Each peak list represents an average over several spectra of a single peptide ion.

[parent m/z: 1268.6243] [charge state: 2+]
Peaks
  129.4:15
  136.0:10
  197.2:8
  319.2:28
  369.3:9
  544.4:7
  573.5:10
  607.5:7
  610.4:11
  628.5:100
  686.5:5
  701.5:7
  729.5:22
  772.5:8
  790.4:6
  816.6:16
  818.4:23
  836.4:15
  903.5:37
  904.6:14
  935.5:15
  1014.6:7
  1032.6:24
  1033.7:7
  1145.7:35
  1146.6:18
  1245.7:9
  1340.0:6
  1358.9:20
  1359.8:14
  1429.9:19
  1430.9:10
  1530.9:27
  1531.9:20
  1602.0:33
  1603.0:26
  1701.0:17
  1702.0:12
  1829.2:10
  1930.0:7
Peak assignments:
- y3 +DGK, 319.2
- y6 +PVI, 628.5
- y7 +T, 729.5
- y8 +S, 816.6
- y9 +S, 903.5
- y10 +E, 1032.6
- y11 +L, 1145.7
- y13 +NV, 1358.9
- y14 +A, 1429.9
- y15 +T, 1530.9
- y16 +A, 1602.0
- y17 +V, 1701.0
- y19 +GA, 1829.2
- y20 +T, 1930.0
- b6, 607.5
- b9 +TGA, 836.4
- b10 +V, 935.5
- y6-H2O, 610.4
- y10-H2O, 1014.6
- b9-H2O, 818.4
- y9 iso1, 904.6
- y10 iso1, 1033.7
- y11 iso1, 1146.6
- y13 iso1, 1359.8
- y14 iso1, 1430.9
- y15 iso1, 1531.9
- y16 iso1, 1603.0
- y17 iso1, 1702.0
Peptide: SEGGFETGAVATANVLESSTPVIDGK
Confidence in the match: firm
Runners-up: n/a
Modified residues: none | Theoretical neutral mass: 2535.2340 Da | Explained intensity: 86% | Backbone bonds with an ion: 14 of 25

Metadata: The material is from Zea mays. Fragmented by HCD. Low-resolution MS/MS; allow 0.5 m/z on fragment masses.